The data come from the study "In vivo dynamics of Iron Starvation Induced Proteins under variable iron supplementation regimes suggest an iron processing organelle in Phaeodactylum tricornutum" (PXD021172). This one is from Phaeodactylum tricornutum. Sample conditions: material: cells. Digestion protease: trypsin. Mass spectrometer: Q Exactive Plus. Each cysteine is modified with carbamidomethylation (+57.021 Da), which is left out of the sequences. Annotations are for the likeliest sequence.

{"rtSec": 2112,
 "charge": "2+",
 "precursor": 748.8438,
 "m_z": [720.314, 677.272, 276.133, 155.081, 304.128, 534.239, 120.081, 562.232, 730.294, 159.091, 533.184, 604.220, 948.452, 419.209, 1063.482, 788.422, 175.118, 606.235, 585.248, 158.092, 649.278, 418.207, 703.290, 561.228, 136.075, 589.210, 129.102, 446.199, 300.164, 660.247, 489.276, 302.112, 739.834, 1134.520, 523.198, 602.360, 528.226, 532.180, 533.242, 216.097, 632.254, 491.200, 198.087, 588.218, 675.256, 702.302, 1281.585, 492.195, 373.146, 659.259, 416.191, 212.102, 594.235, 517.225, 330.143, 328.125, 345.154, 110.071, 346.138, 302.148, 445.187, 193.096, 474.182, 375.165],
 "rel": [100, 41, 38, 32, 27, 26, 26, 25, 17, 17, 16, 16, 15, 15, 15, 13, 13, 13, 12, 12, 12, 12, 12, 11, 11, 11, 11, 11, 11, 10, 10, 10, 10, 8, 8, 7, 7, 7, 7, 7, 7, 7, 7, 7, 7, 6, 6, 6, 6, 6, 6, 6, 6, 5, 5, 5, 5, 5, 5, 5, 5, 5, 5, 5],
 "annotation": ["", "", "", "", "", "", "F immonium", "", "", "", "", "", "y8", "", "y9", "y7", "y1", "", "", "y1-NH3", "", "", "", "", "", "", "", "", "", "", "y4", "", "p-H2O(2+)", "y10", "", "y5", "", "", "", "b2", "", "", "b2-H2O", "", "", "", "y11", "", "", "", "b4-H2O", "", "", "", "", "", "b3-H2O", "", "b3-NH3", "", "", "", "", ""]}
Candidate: QSFADCGEISQVR
Match probability: 99%
Modified residues: only the fixed ones
Explained intensity: 20%
Bonds covered: 8 of 12
Source protein: RRM domain-containing protein (PTTT1_LOCUS30152, A0A8J9X591)
Residues: 38-50
Neutral mass: 1495.673 Da
Order not fixed by the main ion series: Q1-S2, G7-E8, S10-V12